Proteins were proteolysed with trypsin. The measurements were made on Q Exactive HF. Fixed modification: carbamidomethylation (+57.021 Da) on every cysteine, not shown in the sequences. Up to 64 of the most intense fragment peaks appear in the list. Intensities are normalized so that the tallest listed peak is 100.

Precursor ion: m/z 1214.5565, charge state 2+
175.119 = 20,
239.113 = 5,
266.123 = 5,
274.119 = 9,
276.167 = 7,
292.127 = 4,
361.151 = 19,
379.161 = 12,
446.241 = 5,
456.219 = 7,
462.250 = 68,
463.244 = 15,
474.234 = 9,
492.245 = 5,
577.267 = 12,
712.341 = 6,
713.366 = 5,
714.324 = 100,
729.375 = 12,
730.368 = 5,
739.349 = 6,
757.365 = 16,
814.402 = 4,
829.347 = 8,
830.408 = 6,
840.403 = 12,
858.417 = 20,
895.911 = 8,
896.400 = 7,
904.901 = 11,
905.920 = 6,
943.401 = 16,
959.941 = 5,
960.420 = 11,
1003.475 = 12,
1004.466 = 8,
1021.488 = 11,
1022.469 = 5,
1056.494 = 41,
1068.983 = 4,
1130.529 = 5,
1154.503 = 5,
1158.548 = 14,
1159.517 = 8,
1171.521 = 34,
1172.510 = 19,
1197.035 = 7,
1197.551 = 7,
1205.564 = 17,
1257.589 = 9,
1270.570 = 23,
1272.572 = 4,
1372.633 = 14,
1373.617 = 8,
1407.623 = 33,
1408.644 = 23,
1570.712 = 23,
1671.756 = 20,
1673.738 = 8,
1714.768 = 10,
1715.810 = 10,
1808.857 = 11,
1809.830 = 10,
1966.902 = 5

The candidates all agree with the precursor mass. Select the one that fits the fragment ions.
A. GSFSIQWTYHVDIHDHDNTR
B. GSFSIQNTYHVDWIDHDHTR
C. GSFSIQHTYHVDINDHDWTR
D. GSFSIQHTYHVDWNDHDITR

Select C (GSFSIQHTYHVDINDHDWTR). Counting the matched b and y ions gives 7 for A, 7 for B, 26 for C and 19 for D.

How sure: confident
Fragment ions: 714.324 (y5), 462.250 (y3), 1056.494 (y8), 1171.521 (y9), 1407.623 (y11), 1570.712 (y12), 1270.570 (y10), 175.119 (y1), 858.417 (b8), 1671.756 (y13), 361.151 (b4-H2O), 1205.564 (prec-H2O²⁺), 757.365 (b7), 943.401 (y7), 1372.633 (b12), 1158.548 (b10), 379.161 (b4), 840.403 (b8-H2O), 577.267 (y4), 1003.475 (b9-H2O), 960.420 (y15-NH3²⁺), 1021.488 (b9), 904.901 (y14²⁺), 1714.768 (b15), 274.119 (b3-H2O), 474.234 (b5-H2O), 1257.589 (b11), 829.347 (y6), 1004.466 (b9-NH3), 895.911 (y14-H2O²⁺), 276.167 (y2), 896.400 (y14-NH3²⁺), 739.349 (b7-H2O), 1966.902 (b17), 239.113 (int. HT), 1154.503 (y9-NH3), 266.123 (int. QH), 959.941 (y15-H2O²⁺), 492.245 (b5), 292.127 (b3), 1068.983 (y17²⁺)